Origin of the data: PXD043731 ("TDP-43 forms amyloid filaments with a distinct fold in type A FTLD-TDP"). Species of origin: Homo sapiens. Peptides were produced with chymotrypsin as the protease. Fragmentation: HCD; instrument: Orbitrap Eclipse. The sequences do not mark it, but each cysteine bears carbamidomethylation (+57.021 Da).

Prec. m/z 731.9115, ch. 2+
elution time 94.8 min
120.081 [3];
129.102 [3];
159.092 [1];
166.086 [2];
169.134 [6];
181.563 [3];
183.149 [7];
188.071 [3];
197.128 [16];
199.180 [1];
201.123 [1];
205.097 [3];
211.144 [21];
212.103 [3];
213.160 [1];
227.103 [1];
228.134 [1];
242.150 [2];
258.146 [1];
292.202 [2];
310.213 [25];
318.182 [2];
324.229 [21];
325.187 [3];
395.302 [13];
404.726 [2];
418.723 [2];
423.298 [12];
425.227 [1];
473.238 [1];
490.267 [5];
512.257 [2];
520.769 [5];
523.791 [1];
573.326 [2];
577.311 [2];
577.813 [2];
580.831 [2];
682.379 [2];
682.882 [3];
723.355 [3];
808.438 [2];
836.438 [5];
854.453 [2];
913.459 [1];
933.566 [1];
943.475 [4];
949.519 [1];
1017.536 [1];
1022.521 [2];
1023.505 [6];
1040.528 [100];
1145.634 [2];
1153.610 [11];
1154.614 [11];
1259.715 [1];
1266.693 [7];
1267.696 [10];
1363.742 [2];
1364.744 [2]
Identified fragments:
y1 +W	205.097
y2 +L	318.182
y8	943.475
y9 +P	1040.528
y9++	520.769
y10 +L	1153.610
y10++	577.311
y11 +L	1266.693
y12 +P	1363.742
y12++	682.379
b2 +VP	197.128
b3 +L	310.213
b4 +L	423.298
b11	1145.634
b11++	573.326
y9-H2O	1022.521
y9-NH3	1023.505
b3-H2O	292.202
a2	169.134
a4	395.302
int. PL-CO	183.149
int. PL	211.144
int. PN	212.103
int. NL	228.134
int. PLL	324.229
int. PNL	325.187
int. PGNR	425.227
int. PGNRS	512.257
immonium W	159.092
y10++ M+1	577.813
y12++ M+1	682.882
y10 M+1	1154.614
y11 M+1	1267.696
y12 M+1	1364.744
Possible identities:
* VPLLPGNRSPNLW (0.99)
Modified residues: none | Calculated mass: 1461.8092 Da | Mass error: -0.5 ppm | Share of listed intensity explained: 86% | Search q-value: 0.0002 | Protein: DNA-dependent protein kinase catalytic subunit (PRKDC, P78527) | Location: 1195-1207 | Stretches of unproven order: G6-N11